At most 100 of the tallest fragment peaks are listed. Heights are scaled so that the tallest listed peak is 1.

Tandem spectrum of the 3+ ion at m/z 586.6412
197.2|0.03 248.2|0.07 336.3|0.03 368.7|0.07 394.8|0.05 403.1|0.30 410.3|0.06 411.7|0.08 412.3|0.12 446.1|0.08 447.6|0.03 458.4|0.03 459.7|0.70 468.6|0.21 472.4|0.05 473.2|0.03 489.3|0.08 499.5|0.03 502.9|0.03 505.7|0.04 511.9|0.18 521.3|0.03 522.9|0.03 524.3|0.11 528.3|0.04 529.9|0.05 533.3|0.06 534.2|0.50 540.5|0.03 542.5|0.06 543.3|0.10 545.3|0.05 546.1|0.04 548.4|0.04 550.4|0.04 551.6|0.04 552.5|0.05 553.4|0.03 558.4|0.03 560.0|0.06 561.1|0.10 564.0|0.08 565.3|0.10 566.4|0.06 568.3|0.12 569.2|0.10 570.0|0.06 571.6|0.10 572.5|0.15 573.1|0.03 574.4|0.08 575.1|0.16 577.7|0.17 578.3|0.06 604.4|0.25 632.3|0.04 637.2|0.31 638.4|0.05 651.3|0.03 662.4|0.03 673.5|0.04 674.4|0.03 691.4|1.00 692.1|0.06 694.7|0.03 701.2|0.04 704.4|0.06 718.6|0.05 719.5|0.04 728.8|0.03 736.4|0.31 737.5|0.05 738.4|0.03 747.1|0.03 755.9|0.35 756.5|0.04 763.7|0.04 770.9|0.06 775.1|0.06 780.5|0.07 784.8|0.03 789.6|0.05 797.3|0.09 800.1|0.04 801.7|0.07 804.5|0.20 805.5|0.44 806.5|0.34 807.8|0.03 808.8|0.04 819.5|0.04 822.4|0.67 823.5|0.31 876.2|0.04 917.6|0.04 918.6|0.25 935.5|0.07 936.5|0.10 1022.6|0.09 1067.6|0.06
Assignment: [+43.0058]-HLTEIVSLMSDQLTK
Match confidence: 80%
Other candidates: -
Observed mass: 1756.902 Da
Fragment assignments:
y2: 248.2
y7²⁺: 411.7
y8²⁺ or b8²⁺: 468.6
y4: 489.3
y9²⁺: 511.9
b4: 524.3
b9²⁺: 534.2
y10²⁺: 561.1
b10²⁺: 577.7
y5: 604.4
b5: 637.2
y6: 691.4
b6: 736.4
b6 13C: 737.5
b13²⁺: 755.9
y7: 822.4
y8: 935.5
b8: 936.5
y9: 1022.6
b9: 1067.6

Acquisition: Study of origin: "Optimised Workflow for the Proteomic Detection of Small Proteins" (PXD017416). The sample comes from Bacillus subtilis subsp. subtilis str. 168. The sample: strain: 168 trp+; material: cells; extract: Lys-C digest; method: LTQ Orbitrap Elite, CID. How were the ions fragmented? By CID. Expect fragment mass errors of up to 0.5 m/z.